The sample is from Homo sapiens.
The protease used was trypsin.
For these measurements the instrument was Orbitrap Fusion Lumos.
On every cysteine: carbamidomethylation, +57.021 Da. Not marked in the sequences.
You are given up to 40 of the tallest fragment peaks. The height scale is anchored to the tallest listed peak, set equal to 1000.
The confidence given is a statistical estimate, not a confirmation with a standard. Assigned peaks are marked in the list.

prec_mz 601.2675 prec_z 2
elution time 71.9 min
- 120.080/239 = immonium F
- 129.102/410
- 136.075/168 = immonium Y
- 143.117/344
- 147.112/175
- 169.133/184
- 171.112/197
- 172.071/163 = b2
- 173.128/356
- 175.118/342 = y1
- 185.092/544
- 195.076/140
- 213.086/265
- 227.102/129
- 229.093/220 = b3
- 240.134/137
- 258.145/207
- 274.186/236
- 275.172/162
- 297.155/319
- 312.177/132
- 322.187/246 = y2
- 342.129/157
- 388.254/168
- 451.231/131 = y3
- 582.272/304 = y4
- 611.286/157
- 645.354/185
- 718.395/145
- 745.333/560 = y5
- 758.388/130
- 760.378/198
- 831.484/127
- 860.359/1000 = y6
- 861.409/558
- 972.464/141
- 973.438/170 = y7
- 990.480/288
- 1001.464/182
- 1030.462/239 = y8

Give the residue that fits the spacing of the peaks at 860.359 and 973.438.
The gap equals 113.079 and corresponds to leucine or isoleucine (L/I), which has a residue mass of 113.084.

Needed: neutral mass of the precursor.
1200.520 Da, found by subtracting 1.00728 from the m/z and multiplying the difference by 2.

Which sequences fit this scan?
GNGLDYMEFR (prob. 0.99)

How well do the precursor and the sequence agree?
The theoretical m/z is 601.2690, which gives an error of -2.4 ppm.

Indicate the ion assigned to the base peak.
m/z 860.359 is labelled y6, which refers to the last 6 residues (DYMEFR), charge 1+.